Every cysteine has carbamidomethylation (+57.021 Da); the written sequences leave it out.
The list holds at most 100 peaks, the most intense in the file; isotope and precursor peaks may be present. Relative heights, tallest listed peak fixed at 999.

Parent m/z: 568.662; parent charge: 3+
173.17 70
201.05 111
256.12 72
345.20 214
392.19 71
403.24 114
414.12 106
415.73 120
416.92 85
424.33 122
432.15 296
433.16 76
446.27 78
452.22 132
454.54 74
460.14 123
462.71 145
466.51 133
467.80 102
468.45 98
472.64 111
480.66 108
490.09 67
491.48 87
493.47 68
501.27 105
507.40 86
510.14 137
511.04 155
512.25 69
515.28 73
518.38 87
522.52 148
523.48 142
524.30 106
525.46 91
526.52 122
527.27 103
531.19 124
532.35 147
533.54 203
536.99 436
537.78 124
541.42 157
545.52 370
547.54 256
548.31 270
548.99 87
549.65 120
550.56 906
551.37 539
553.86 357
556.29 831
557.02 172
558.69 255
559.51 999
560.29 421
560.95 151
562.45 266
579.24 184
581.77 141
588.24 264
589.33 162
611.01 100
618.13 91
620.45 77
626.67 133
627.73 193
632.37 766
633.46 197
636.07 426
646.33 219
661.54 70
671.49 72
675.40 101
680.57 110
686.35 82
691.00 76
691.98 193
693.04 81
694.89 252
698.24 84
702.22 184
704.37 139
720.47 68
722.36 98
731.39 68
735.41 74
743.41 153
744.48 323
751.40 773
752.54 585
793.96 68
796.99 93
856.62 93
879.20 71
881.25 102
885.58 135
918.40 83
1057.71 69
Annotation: y3 (345.20) | y4 (432.15) | y5 (545.52) | y6 (632.37) | y10^2 (532.35) | y11^2 (560.95) | b2 (201.05) | b11^2 (536.99) | b14^2 (680.57) | b14-18^2 (671.49) | y4 13C (433.16) | y6 13C (633.46)
Proposed peptide: SLVNLGGSK(+15.99)SISISVAR
Reliability: almost certain, 99%
Also possible: n/a
PTMs: oxidation on K9 | Monoisotopic mass: 1702.9577 Da | Backbone bonds with an ion: 7 of 16 | Precursor neutral mass: 1702.964 Da

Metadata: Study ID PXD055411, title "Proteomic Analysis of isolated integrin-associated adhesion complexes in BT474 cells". The sample material stems from Homo sapiens. Sample conditions: strain: BT474; material: isolated integrin-associated adhesion complexes. The experiment used LTQ FT as its mass spectrometer. Fragment tolerance: 0.5 m/z.